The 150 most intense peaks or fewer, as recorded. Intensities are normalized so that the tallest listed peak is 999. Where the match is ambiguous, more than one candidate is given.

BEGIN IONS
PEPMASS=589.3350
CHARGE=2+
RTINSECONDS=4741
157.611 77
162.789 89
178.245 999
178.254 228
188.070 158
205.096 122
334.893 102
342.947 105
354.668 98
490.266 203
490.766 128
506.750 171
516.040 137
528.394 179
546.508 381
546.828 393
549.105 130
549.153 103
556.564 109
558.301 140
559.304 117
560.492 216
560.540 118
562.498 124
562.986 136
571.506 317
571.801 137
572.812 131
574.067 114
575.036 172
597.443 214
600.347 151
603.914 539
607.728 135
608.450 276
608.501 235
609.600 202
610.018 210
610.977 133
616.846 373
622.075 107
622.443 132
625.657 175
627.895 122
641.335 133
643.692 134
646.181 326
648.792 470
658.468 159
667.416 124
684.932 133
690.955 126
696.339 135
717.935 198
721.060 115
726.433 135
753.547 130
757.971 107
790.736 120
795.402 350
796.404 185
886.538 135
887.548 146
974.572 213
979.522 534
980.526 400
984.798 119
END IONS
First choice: VVLAVKEFSW
Conf.: 0.90
Other candidates: none
PTMs: none | Theoretical neutral mass: 1176.6543 Da | Precursor error: +1.0 ppm | Matched intensity: 18% | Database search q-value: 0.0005 | From protein: Protein ELYS (AHCTF1, Q8WYP5) | Protein's organism: Homo sapiens | Order taken from the database: L3-A4, K6-F8
Matched peaks: 205.096 is y1+; 696.339 is y5+; 795.402 is y6+; 979.522 is y8+; 490.266 is y8++; 886.538 is b8+; 490.766 is y8++ M+1; 796.404 is y6+ M+1; 887.548 is b8+ M+1; 980.526 is y8+ M+1

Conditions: The material is from Homo sapiens. The sample: material: CD34-enriched hematopoietic progenitor cells from mobilized blood; clinical group: benign (no hematological malignancy); extract: HLA class I peptides (W6/32 immunoaffinity); method: nano-LC-MS/MS, Orbitrap Fusion Lumos, CID, positive. The spectra come from peptides that were not subjected to protease digestion. Fragmentation type: CID.